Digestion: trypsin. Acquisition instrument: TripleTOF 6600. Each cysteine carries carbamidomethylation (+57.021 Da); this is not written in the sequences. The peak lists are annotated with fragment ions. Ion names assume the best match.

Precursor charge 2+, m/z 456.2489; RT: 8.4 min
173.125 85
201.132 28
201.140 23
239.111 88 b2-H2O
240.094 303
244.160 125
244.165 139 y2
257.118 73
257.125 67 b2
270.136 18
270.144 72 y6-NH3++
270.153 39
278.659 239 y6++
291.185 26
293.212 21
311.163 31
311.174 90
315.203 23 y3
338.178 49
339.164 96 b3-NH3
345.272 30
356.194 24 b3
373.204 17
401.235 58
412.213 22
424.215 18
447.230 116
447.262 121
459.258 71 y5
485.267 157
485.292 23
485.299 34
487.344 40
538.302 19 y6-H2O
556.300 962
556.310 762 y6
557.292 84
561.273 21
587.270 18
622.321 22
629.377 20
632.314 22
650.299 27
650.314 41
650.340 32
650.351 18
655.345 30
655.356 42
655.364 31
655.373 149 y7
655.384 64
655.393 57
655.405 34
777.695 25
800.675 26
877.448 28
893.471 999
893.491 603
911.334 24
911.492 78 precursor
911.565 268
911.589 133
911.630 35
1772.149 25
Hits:
* QQVPGSAPK | 0.99
Elemental formula: C39H66N12O13
Calculated monoisotopic mass: 910.4872 Da
Error: -4.4 ppm
Matched intensity: 26%
Termini: one end was not made by the enzyme
Order not fixed by the main ion series: G5-S6, P8-K9